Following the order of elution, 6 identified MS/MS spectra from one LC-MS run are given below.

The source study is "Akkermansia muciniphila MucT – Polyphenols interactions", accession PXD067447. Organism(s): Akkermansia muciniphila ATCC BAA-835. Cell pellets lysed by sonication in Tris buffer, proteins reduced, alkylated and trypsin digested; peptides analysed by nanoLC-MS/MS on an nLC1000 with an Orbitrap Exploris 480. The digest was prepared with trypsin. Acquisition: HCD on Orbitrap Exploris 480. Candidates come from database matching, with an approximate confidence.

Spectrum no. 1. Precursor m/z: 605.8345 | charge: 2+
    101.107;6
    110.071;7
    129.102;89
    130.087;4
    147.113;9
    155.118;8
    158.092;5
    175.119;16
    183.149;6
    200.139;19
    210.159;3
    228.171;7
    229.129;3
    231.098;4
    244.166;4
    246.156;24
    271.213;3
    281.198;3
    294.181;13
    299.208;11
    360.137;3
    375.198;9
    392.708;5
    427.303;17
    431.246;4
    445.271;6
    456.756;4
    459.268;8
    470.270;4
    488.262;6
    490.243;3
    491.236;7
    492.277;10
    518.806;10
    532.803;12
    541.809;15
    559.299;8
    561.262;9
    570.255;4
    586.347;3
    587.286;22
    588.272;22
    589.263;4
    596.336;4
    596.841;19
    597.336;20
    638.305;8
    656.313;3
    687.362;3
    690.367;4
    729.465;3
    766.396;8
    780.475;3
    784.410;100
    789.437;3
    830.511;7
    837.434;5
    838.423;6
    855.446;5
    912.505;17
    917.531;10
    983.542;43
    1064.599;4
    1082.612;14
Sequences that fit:
1. AGVKPGDRPSAR (prob. 0.99)
Calculated mass: 1209.6578 Da; Protein's organism: Akkermansia muciniphila; Residues whose order the peaks leave open: A1-G2, P5-D7, R8-S10
Assigned peaks:
    101.107;6 = K immonium
    110.071;7 = unknown
    129.102;89 = unknown
    130.087;4 = unknown
    147.113;9 = unknown
    155.118;8 = unknown
    158.092;5 = y1-NH3+
    175.119;16 = y1+
    183.149;6 = unknown
    200.139;19 = a3+
    210.159;3 = unknown
    228.171;7 = unknown
    229.129;3 = y2-NH3+
    231.098;4 = unknown
    244.166;4 = unknown
    246.156;24 = y2+
    271.213;3 = unknown
    281.198;3 = unknown
    294.181;13 = unknown
    299.208;11 = unknown
    360.137;3 = unknown
    375.198;9 = unknown
    392.708;5 = unknown
    427.303;17 = unknown
    431.246;4 = unknown
    445.271;6 = unknown
    456.756;4 = unknown
    459.268;8 = unknown
    470.270;4 = unknown
    488.262;6 = unknown
    490.243;3 = unknown
    491.236;7 = unknown
    492.277;10 = y9++
    518.806;10 = unknown
    532.803;12 = y10-H2O++
    541.809;15 = y10++
    559.299;8 = unknown
    561.262;9 = unknown
    570.255;4 = unknown
    586.347;3 = y5+
    587.286;22 = unknown
    588.272;22 = unknown
    589.263;4 = unknown
    596.336;4 = unknown
    596.841;19 = p-H2O++
    597.336;20 = unknown
    638.305;8 = unknown
    656.313;3 = unknown
    687.362;3 = unknown
    690.367;4 = unknown
    729.465;3 = unknown
    766.396;8 = unknown
    780.475;3 = unknown
    784.410;100 = unknown
    789.437;3 = unknown
    830.511;7 = unknown
    837.434;5 = y8-H2O+
    838.423;6 = y8-NH3+
    855.446;5 = y8+
    912.505;17 = unknown
    917.531;10 = unknown
    983.542;43 = y9+
    1064.599;4 = y10-H2O+
    1082.612;14 = y10+

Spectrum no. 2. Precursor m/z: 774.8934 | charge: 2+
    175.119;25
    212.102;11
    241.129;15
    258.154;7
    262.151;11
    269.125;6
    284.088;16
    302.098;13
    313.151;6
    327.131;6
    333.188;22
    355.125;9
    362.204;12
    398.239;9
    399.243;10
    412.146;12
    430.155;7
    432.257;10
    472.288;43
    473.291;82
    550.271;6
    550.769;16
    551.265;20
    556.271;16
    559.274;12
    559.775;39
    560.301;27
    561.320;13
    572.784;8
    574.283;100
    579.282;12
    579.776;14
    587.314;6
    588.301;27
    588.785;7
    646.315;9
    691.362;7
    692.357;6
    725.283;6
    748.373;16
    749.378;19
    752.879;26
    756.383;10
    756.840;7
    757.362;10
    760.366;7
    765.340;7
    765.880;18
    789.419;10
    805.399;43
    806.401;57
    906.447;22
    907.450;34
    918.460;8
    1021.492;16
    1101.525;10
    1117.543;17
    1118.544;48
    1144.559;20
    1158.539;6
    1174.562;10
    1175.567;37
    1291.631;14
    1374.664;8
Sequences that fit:
1. TRFPEESQASVAAR (prob. 0.90)
Calculated mass: 1547.7692 Da; Protein's organism: Akkermansia muciniphila; Residues whose order the peaks leave open: T1-R2, P4-E5, S7-A13
Assigned peaks:
    175.119;25 = y1+
    212.102;11 = unknown
    241.129;15 = b2-NH3+
    258.154;7 = b2+
    262.151;11 = unknown
    269.125;6 = unknown
    284.088;16 = unknown
    302.098;13 = unknown
    313.151;6 = unknown
    327.131;6 = unknown
    333.188;22 = unknown
    355.125;9 = unknown
    362.204;12 = unknown
    398.239;9 = unknown
    399.243;10 = y4-NH3+
    412.146;12 = unknown
    430.155;7 = unknown
    432.257;10 = unknown
    472.288;43 = unknown
    473.291;82 = unknown
    550.271;6 = unknown
    550.769;16 = unknown
    551.265;20 = unknown
    556.271;16 = unknown
    559.274;12 = unknown
    559.775;39 = unknown
    560.301;27 = unknown
    561.320;13 = unknown
    572.784;8 = y11++
    574.283;100 = unknown
    579.282;12 = unknown
    579.776;14 = unknown
    587.314;6 = unknown
    588.301;27 = unknown
    588.785;7 = unknown
    646.315;9 = y12++
    691.362;7 = unknown
    692.357;6 = unknown
    725.283;6 = unknown
    748.373;16 = unknown
    749.378;19 = unknown
    752.879;26 = unknown
    756.383;10 = unknown
    756.840;7 = unknown
    757.362;10 = unknown
    760.366;7 = b6+
    765.340;7 = unknown
    765.880;18 = p-H2O++
    789.419;10 = y8+
    805.399;43 = unknown
    806.401;57 = unknown
    906.447;22 = unknown
    907.450;34 = unknown
    918.460;8 = y9+
    1021.492;16 = unknown
    1101.525;10 = unknown
    1117.543;17 = unknown
    1118.544;48 = unknown
    1144.559;20 = y11+
    1158.539;6 = unknown
    1174.562;10 = unknown
    1175.567;37 = unknown
    1291.631;14 = y12+
    1374.664;8 = b13+
Likely co-fragmented peptide: EGDAGPNTGGMGAVASR [z=2] - y2+ 262.151, b3+ 302.098, y3+ 333.188, b5+ 430.155, y4+ 432.257, y8+ 748.373, y9+ 805.399, y10+ 906.447, y12+ 1117.543, y13+ 1174.562

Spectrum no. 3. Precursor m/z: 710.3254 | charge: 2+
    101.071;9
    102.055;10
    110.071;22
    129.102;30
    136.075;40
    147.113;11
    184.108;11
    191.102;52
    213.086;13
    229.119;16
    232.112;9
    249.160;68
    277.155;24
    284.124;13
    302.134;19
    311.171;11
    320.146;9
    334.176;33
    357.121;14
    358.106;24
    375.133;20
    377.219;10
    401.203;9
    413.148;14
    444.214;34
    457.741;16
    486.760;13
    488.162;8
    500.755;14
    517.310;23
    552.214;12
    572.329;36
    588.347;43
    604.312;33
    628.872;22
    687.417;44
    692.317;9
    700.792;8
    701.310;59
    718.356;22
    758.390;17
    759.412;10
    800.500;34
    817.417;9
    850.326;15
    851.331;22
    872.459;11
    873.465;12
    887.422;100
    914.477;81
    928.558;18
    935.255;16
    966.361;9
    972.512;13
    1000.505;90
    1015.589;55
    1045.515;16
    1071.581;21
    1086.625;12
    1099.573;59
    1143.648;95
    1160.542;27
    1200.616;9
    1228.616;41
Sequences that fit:
1. QMDMPVNPCKEK (prob. 0.99)
Calculated mass: 1418.6356 Da; Protein's organism: Akkermansia muciniphila; Residues whose order the peaks leave open: Q1-M2, P8-E11
Assigned peaks:
    101.071;9 = a1+
    102.055;10 = E immonium
    110.071;22 = unknown
    129.102;30 = y1-H2O+
    136.075;40 = unknown
    147.113;11 = y1+
    184.108;11 = unknown
    191.102;52 = unknown
    213.086;13 = unknown
    229.119;16 = unknown
    232.112;9 = a2+
    249.160;68 = unknown
    277.155;24 = unknown
    284.124;13 = unknown
    302.134;19 = unknown
    311.171;11 = int. PVN
    320.146;9 = unknown
    334.176;33 = unknown
    357.121;14 = b3-H2O+
    358.106;24 = b3-NH3+
    375.133;20 = b3+
    377.219;10 = unknown
    401.203;9 = unknown
    413.148;14 = unknown
    444.214;34 = unknown
    457.741;16 = y8++
    486.760;13 = unknown
    488.162;8 = b4-H2O+
    500.755;14 = unknown
    517.310;23 = unknown
    552.214;12 = unknown
    572.329;36 = unknown
    588.347;43 = unknown
    604.312;33 = y5+
    628.872;22 = unknown
    687.417;44 = unknown
    692.317;9 = unknown
    700.792;8 = unknown
    701.310;59 = unknown
    718.356;22 = y6+
    758.390;17 = unknown
    759.412;10 = unknown
    800.500;34 = unknown
    817.417;9 = y7+
    850.326;15 = unknown
    851.331;22 = unknown
    872.459;11 = unknown
    873.465;12 = unknown
    887.422;100 = unknown
    914.477;81 = y8+
    928.558;18 = unknown
    935.255;16 = unknown
    966.361;9 = unknown
    972.512;13 = unknown
    1000.505;90 = unknown
    1015.589;55 = unknown
    1045.515;16 = y9+
    1071.581;21 = unknown
    1086.625;12 = unknown
    1099.573;59 = unknown
    1143.648;95 = unknown
    1160.542;27 = y10+
    1200.616;9 = unknown
    1228.616;41 = unknown

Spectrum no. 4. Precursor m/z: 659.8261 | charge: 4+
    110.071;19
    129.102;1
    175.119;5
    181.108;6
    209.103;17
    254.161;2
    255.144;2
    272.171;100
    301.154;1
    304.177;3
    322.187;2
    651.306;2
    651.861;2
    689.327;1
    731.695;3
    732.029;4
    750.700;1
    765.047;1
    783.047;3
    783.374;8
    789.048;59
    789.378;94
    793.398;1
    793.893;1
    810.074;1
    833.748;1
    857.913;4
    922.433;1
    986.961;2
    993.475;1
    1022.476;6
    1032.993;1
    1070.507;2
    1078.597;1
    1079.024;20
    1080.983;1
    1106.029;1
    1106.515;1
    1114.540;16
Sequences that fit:
1. HALAEEERDLLERQNMEKGDPR (prob. 0.90)
Calculated mass: 2635.2773 Da; Protein's organism: Akkermansia muciniphila; Residues whose order the peaks leave open: A4-E6, E7-E17
Assigned peaks:
    110.071;19 = H immonium
    129.102;1 = unknown
    175.119;5 = y1+
    181.108;6 = a2+
    209.103;17 = b2+
    254.161;2 = y2-H2O+
    255.144;2 = y2-NH3+
    272.171;100 = y2+
    301.154;1 = unknown
    304.177;3 = b3-H2O+
    322.187;2 = b3+
    651.306;2 = b6+
    651.861;2 = unknown
    689.327;1 = unknown
    731.695;3 = b18+++
    732.029;4 = b18+++ isotope
    750.700;1 = b19+++
    765.047;1 = unknown
    783.047;3 = unknown
    783.374;8 = unknown
    789.048;59 = b20+++
    789.378;94 = b20+++ isotope
    793.398;1 = unknown
    793.893;1 = unknown
    810.074;1 = y20+++
    833.748;1 = y21+++
    857.913;4 = unknown
    922.433;1 = unknown
    986.961;2 = unknown
    993.475;1 = unknown
    1022.476;6 = unknown
    1032.993;1 = b17++
    1070.507;2 = unknown
    1078.597;1 = unknown
    1079.024;20 = unknown
    1080.983;1 = unknown
    1106.029;1 = unknown
    1106.515;1 = unknown
    1114.540;16 = unknown

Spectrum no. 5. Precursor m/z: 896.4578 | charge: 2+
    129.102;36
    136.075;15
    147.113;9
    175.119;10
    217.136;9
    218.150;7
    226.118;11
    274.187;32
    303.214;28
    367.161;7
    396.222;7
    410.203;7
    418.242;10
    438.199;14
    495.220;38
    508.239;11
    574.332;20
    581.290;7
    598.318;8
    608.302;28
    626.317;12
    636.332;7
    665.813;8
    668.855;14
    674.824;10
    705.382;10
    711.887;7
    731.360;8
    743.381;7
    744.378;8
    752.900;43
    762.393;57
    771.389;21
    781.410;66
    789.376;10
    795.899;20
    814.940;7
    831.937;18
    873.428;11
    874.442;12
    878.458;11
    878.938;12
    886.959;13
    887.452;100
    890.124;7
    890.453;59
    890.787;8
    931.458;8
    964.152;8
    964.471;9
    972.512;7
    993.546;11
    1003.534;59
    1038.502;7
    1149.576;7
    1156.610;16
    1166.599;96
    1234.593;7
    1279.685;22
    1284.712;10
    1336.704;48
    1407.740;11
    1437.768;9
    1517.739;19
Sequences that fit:
1. ETGPAGLYLQGMGVDRK (prob. 0.99)
Calculated mass: 1790.8985 Da; Protein's organism: Akkermansia muciniphila; Residues whose order the peaks leave open: G11-M12, G13-V14
Assigned peaks:
    129.102;36 = y1-H2O+
    136.075;15 = Y immonium
    147.113;9 = y1+
    175.119;10 = unknown
    217.136;9 = unknown
    218.150;7 = unknown
    226.118;11 = int. GPA
    274.187;32 = unknown
    303.214;28 = y2+
    367.161;7 = b4-H2O+
    396.222;7 = unknown
    410.203;7 = unknown
    418.242;10 = y3+
    438.199;14 = b5-H2O+
    495.220;38 = b6-H2O+
    508.239;11 = unknown
    574.332;20 = y5+
    581.290;7 = unknown
    598.318;8 = a7+
    608.302;28 = b7-H2O+
    626.317;12 = b7+
    636.332;7 = unknown
    665.813;8 = unknown
    668.855;14 = y12++
    674.824;10 = unknown
    705.382;10 = unknown
    711.887;7 = unknown
    731.360;8 = unknown
    743.381;7 = unknown
    744.378;8 = y7-H2O+
    752.900;43 = y14++
    762.393;57 = y7+
    771.389;21 = unknown
    781.410;66 = y15++
    789.376;10 = b8+
    795.899;20 = unknown
    814.940;7 = unknown
    831.937;18 = y16++
    873.428;11 = y8-NH3+
    874.442;12 = unknown
    878.458;11 = unknown
    878.938;12 = unknown
    886.959;13 = unknown
    887.452;100 = p-H2O++
    890.124;7 = unknown
    890.453;59 = y8+
    890.787;8 = unknown
    931.458;8 = unknown
    964.152;8 = unknown
    964.471;9 = unknown
    972.512;7 = unknown
    993.546;11 = unknown
    1003.534;59 = y9+
    1038.502;7 = unknown
    1149.576;7 = y10-NH3+
    1156.610;16 = unknown
    1166.599;96 = y10+
    1234.593;7 = unknown
    1279.685;22 = y11+
    1284.712;10 = unknown
    1336.704;48 = y12+
    1407.740;11 = y13+
    1437.768;9 = unknown
    1517.739;19 = unknown

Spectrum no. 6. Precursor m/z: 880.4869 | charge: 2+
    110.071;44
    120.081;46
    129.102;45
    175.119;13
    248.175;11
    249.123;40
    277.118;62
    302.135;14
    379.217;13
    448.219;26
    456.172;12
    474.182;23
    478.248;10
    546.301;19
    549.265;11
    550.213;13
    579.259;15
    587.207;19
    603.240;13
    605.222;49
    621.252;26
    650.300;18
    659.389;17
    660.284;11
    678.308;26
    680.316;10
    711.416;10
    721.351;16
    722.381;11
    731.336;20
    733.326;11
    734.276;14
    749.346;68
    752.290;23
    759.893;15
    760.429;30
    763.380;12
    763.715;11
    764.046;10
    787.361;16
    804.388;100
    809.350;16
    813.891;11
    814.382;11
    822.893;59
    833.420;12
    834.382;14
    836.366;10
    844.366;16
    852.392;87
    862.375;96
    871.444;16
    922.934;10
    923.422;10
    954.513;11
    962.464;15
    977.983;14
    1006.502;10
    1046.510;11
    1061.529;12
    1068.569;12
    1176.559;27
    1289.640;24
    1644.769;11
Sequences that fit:
1. LKTKLDVEGILDEMR (prob. 0.90)
Calculated mass: 1758.9550 Da; Protein's organism: Akkermansia muciniphila; Residues whose order the peaks leave open: L1-K2, T3-K4, G9-M14
Assigned peaks:
    110.071;44 = unknown
    120.081;46 = unknown
    129.102;45 = unknown
    175.119;13 = y1+
    248.175;11 = unknown
    249.123;40 = unknown
    277.118;62 = unknown
    302.135;14 = unknown
    379.217;13 = unknown
    448.219;26 = unknown
    456.172;12 = unknown
    474.182;23 = unknown
    478.248;10 = unknown
    546.301;19 = unknown
    549.265;11 = unknown
    550.213;13 = unknown
    579.259;15 = unknown
    587.207;19 = unknown
    603.240;13 = unknown
    605.222;49 = unknown
    621.252;26 = unknown
    650.300;18 = unknown
    659.389;17 = unknown
    660.284;11 = unknown
    678.308;26 = unknown
    680.316;10 = unknown
    711.416;10 = unknown
    721.351;16 = unknown
    722.381;11 = unknown
    731.336;20 = unknown
    733.326;11 = unknown
    734.276;14 = unknown
    749.346;68 = unknown
    752.290;23 = unknown
    759.893;15 = y13++
    760.429;30 = unknown
    763.380;12 = unknown
    763.715;11 = unknown
    764.046;10 = unknown
    787.361;16 = unknown
    804.388;100 = unknown
    809.350;16 = unknown
    813.891;11 = unknown
    814.382;11 = unknown
    822.893;59 = unknown
    833.420;12 = y7+
    834.382;14 = unknown
    836.366;10 = unknown
    844.366;16 = unknown
    852.392;87 = unknown
    862.375;96 = unknown
    871.444;16 = unknown
    922.934;10 = unknown
    923.422;10 = unknown
    954.513;11 = unknown
    962.464;15 = y8+
    977.983;14 = unknown
    1006.502;10 = unknown
    1046.510;11 = unknown
    1061.529;12 = y9+
    1068.569;12 = unknown
    1176.559;27 = y10+
    1289.640;24 = y11+
    1644.769;11 = unknown